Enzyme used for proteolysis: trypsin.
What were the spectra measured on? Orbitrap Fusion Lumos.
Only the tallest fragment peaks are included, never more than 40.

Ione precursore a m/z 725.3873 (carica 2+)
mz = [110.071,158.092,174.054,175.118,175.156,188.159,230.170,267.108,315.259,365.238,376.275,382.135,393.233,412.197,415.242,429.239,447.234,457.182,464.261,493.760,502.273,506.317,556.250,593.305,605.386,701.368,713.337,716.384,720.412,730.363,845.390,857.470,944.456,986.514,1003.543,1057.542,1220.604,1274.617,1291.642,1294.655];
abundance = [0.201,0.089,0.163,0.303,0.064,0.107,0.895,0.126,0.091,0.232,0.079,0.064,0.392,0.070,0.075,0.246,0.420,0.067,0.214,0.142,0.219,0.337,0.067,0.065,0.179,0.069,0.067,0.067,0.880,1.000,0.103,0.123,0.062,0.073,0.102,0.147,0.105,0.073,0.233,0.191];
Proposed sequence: (tmt)-YLVDHEW(kyn)VR
Assignment confidence: 90%
Modifications: a TMT 6/10/11-plex tag on the N-terminus and oxidation to kynurenine on W7; Molecular formula: C64[13C]4H101N16[15N]O18; Calculated monoisotopic mass: 1448.7615 Da; Precursor mass error: -1.0 ppm; Explained intensity: 80%; Backbone bonds with an ion: 7 of 8; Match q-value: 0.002; Neutral mass: 1448.760 Da
Peak labels: immonium H (110.071) | y1-NH3 (158.092) | y1 (175.118) | intact tag (230.170) | internal HE (267.108) | a1 (365.238) | internal DHE (382.135) | b1 (393.233) | b5²⁺ (429.239) | y3-NH3 (447.234) | internal HEW(kyn) (457.182) | y3 (464.261) | b6²⁺ (493.760) | b2 (506.317) | internal HEW(kyn)V (556.250) | y4 (593.305) | b3 (605.386) | y5-NH3 (713.337) | parent-H2O²⁺ (716.384) | b4 (720.412) | y5 (730.363) | y6 (845.390) | b5 (857.470) | y7 (944.456) | b6 (986.514) | y8 (1057.542)